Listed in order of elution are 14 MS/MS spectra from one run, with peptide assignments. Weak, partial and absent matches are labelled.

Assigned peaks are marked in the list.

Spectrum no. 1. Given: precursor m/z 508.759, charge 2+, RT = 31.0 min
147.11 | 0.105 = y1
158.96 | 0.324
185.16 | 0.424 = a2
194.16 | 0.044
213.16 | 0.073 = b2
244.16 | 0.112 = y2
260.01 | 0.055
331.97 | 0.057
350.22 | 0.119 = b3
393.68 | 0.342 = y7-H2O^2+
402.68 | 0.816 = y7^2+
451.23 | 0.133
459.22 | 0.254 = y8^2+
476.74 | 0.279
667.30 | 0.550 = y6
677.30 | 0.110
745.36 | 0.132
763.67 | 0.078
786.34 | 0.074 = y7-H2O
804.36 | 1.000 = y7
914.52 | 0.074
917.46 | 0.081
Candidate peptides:
#1 VIHTDNAPK, carrying a sodium ion in place of a proton (+21.982 Da) at an undetermined site 90%

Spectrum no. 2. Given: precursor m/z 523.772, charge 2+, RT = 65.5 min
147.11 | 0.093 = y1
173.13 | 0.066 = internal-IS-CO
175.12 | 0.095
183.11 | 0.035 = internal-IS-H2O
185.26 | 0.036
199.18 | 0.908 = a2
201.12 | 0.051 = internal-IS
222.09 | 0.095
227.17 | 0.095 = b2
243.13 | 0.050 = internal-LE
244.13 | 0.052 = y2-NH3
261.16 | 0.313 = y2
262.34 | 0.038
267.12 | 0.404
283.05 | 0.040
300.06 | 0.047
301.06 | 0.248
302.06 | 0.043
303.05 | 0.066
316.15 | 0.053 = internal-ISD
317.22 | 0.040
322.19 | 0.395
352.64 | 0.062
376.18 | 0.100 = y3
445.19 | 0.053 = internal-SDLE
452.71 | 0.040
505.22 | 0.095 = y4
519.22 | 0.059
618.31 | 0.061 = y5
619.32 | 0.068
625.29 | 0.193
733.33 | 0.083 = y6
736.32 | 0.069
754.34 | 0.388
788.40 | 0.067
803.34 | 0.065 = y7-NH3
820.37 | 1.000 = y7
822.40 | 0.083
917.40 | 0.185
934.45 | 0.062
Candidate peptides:
#1 LISDLEN[+0.9840]NK 98%
Backbone bonds with an ion: 7 of 8

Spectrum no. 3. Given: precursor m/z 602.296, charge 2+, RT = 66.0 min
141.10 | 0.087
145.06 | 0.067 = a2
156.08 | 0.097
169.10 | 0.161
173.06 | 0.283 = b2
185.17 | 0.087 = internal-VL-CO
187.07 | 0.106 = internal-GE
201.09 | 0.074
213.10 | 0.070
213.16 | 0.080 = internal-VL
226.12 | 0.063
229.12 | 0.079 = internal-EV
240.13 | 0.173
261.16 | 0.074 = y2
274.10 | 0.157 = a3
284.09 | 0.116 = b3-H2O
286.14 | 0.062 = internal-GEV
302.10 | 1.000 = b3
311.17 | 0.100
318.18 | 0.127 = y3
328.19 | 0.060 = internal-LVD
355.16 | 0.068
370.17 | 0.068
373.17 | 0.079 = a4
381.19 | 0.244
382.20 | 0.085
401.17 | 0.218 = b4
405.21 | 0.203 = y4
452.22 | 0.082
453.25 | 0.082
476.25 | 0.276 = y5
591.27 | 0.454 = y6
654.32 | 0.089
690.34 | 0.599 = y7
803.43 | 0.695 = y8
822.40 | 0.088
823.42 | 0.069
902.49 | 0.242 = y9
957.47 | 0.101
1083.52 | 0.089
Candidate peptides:
#1 N[+0.9840]GEVLVDASGNK 98%
Backbone bonds with an ion: 9 of 11

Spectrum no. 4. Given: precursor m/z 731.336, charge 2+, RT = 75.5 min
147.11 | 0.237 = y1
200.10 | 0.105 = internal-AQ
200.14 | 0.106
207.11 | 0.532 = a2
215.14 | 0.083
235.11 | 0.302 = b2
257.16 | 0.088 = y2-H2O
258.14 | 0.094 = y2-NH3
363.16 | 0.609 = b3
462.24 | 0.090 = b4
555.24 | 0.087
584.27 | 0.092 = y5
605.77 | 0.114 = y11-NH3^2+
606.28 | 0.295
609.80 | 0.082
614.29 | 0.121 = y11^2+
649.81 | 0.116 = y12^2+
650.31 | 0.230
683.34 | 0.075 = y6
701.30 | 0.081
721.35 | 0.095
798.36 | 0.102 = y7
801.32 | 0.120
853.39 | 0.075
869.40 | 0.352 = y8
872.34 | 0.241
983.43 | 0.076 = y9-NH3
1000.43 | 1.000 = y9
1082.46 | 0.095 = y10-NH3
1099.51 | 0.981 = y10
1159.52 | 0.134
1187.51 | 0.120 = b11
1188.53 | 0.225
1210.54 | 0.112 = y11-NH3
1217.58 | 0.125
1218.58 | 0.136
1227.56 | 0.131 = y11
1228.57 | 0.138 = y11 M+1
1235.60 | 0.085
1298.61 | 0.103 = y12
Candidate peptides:
#1 YAQVMADVTGEQK + a sodium ion in place of a proton (+21.982 Da) (site open) 90%

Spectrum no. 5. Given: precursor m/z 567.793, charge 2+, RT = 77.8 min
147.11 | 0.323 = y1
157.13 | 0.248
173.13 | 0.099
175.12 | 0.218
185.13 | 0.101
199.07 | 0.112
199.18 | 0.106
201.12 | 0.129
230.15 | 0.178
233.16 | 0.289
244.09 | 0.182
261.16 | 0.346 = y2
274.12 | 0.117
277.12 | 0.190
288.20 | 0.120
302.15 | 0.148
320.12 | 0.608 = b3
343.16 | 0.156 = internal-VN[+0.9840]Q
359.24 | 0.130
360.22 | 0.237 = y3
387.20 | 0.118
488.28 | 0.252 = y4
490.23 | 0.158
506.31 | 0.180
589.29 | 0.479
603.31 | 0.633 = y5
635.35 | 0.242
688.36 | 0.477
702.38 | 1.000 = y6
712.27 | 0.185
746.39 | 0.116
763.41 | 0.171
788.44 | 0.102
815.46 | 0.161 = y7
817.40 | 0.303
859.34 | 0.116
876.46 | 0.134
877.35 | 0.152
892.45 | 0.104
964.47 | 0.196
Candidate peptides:
#1 GDFIVN[+0.9840]QVNK 95%
Backbone bonds with an ion: 7 of 9

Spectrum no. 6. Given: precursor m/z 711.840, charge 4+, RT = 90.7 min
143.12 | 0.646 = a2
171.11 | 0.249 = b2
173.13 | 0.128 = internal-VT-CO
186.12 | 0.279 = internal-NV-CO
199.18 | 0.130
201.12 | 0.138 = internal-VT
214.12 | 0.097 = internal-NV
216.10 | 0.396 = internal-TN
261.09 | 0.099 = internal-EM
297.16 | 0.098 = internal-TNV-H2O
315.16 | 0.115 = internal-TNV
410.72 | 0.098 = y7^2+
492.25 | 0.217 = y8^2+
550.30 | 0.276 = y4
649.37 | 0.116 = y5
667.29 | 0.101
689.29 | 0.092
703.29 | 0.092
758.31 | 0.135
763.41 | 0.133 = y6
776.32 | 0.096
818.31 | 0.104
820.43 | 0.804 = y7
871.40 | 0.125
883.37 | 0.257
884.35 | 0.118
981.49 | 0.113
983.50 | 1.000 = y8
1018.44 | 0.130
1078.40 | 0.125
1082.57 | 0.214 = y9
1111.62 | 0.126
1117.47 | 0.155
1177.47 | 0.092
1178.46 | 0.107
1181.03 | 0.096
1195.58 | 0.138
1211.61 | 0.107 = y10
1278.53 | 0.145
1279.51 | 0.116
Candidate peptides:
#1 GLTNVTVGYHM[+15.9949]SPEMEVYGNVK[+57.0215]MSK 20%
#2 GLTNVTVGYHMSPEM[+15.9949]EVYGNVK[+57.0215]MSK 15%
#3 GLTNVTVGYHMSPEM[+15.9949]EVYGNVKMSK[+57.0215] 5%

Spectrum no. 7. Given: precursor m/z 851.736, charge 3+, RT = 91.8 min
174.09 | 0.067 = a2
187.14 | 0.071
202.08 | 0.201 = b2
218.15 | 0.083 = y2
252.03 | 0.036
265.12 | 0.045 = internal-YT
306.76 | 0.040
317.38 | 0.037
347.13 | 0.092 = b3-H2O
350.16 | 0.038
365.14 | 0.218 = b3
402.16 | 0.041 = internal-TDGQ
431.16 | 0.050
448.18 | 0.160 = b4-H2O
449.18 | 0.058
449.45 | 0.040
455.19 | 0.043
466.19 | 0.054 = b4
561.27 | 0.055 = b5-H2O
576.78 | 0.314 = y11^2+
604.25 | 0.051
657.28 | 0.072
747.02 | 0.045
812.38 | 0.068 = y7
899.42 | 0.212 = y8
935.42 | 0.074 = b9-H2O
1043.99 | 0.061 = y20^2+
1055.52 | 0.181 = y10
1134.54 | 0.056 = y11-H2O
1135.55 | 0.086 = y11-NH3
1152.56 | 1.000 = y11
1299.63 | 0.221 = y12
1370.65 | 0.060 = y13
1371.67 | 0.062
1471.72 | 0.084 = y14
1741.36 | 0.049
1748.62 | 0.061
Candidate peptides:
#1 NSYTLTTDGQTAFPGVSNHDVEAK via the M+1 peak 90%
Backbone bonds with an ion: 11 of 23

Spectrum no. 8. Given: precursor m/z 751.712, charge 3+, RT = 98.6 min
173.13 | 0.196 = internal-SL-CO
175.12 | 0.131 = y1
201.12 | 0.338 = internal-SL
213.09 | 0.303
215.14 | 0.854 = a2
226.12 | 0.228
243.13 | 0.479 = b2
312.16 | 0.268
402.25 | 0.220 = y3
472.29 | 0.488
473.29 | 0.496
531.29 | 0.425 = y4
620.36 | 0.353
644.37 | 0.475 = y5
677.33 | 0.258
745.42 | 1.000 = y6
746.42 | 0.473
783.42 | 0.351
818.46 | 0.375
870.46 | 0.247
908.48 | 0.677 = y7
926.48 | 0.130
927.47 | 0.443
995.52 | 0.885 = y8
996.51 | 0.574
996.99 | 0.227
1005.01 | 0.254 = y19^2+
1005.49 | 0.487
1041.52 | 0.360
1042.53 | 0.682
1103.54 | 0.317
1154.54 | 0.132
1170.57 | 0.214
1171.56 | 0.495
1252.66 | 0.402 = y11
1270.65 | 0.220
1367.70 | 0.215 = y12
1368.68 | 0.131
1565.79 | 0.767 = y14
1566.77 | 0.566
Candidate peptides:
#1 IEGSGNKPTN[+0.9840]GSLSYTLENLR via the M+2 peak 90%
Backbone bonds with an ion: 11 of 20

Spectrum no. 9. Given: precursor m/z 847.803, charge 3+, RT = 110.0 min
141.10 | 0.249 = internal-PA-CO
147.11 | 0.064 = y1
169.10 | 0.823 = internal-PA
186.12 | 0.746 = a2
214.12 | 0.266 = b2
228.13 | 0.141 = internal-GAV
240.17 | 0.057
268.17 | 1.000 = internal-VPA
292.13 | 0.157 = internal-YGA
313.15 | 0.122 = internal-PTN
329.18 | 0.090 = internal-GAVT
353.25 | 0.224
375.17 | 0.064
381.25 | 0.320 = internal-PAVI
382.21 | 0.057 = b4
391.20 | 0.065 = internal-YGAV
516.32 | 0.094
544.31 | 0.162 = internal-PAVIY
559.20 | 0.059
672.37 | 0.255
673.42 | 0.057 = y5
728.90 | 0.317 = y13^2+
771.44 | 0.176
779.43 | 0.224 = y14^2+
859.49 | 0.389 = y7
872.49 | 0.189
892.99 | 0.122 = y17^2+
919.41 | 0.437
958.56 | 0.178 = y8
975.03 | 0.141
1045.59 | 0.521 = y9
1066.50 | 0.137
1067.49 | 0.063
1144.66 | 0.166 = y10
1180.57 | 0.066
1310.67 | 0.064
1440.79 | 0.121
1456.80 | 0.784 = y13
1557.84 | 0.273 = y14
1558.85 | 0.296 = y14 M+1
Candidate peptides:
#1 NVPAVIYGAVTPTNVSVGEK[+57.0215]EIVK 35%

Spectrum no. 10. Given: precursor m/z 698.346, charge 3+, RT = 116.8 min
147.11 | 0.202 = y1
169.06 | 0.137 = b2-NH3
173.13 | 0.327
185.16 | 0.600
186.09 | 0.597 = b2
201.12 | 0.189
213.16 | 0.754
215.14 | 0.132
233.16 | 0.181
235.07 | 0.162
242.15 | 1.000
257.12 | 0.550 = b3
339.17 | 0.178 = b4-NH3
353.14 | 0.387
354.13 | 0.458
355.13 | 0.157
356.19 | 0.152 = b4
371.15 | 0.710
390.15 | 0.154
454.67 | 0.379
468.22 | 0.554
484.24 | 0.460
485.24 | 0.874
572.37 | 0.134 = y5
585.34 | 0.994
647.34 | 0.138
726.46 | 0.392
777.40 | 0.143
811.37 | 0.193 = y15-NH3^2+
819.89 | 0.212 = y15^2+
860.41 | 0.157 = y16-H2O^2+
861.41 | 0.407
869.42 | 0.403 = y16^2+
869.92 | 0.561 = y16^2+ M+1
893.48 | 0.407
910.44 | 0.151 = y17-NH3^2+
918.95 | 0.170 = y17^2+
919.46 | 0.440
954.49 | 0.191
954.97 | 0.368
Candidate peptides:
#1 GQAVVNGDEVSAENIVVNLK and a calcium ion in place of two protons (+37.947 Da), position not fixed by the fragments 40%

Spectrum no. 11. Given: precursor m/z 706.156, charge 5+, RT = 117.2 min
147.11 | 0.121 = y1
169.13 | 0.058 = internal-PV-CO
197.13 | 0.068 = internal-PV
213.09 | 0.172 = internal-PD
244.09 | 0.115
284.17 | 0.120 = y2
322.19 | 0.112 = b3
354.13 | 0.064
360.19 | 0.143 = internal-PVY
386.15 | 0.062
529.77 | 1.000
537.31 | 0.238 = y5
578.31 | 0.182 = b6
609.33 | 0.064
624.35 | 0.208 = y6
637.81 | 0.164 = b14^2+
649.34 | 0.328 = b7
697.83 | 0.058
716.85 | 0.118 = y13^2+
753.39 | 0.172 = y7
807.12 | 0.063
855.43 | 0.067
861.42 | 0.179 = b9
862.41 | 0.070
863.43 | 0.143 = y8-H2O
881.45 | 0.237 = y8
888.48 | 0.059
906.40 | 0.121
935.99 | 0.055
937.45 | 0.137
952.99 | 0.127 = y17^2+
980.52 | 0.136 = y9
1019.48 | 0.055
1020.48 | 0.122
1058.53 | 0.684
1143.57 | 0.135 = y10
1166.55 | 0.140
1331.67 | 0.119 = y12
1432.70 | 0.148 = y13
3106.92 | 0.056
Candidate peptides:
#1 AIHAGQAPDPSTGAIMTPVYLTSTYVQESPGVHK via the M+3 peak 90%
Backbone bonds with an ion: 16 of 33

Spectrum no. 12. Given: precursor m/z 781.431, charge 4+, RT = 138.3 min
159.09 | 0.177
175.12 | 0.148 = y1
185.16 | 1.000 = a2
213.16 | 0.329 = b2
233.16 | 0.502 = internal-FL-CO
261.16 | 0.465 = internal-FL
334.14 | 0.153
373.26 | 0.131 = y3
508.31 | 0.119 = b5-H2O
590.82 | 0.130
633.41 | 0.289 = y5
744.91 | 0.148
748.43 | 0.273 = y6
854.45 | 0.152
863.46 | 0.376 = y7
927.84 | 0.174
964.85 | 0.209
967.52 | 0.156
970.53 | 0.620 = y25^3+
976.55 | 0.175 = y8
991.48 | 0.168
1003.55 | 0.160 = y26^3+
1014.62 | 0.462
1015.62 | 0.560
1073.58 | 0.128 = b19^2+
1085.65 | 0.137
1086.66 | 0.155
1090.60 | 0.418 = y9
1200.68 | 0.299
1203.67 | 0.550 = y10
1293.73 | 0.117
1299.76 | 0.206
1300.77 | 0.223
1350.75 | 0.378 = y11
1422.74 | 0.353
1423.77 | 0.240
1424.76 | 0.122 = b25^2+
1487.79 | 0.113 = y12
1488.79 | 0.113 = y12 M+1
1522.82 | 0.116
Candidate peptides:
#1 IVEALRPGVELNTLEHFLNIDDFLVVR via the M+1 peak 95%
Backbone bonds with an ion: 13 of 26

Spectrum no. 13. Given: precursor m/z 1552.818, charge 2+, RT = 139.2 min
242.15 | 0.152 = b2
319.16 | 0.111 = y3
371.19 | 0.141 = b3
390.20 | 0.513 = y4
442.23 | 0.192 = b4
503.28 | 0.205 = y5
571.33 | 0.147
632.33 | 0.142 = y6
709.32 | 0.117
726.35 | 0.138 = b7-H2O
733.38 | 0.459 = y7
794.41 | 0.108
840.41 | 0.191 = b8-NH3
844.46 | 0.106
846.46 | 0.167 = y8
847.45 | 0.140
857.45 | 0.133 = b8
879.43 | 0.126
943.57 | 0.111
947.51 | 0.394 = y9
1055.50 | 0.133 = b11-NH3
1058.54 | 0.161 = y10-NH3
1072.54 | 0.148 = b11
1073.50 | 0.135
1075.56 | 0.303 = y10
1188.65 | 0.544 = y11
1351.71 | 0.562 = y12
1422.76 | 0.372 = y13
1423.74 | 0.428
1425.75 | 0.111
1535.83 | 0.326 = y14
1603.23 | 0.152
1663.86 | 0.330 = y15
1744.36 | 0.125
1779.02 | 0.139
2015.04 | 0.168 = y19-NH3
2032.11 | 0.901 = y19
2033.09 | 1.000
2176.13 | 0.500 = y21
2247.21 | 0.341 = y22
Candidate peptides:
#1 LQEASNTLAGSPSALQLAYLQTLTEIAGDK via the M+1 peak 99%
Backbone bonds with an ion: 19 of 29

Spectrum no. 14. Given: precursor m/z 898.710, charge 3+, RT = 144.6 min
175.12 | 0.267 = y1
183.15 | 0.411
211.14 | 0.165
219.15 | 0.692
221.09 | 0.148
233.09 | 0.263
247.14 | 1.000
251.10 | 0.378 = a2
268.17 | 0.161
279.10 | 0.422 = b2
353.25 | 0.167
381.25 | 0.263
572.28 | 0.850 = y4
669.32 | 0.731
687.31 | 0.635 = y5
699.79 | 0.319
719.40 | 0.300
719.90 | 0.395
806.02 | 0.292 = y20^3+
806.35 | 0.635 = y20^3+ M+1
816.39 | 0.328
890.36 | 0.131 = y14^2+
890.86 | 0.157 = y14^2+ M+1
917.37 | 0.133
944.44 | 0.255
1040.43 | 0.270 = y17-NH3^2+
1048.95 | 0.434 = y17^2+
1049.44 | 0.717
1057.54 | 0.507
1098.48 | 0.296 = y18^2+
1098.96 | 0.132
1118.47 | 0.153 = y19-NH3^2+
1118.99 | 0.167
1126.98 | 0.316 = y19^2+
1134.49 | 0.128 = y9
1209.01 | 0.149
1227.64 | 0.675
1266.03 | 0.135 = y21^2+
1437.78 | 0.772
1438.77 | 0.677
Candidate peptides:
#1 YDYGVGLFPFAEYAFNDDYSFR with a calcium ion in place of two protons (+37.947 Da); the site is not settled 40%

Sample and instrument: The sample: organism: Bdellovibrio bacteriovorus; material: cells; extract: whole cell extract; method: Q Exactive, HCD, 120 min gradient. The digestion used trypsin. The method of fragmentation was HCD.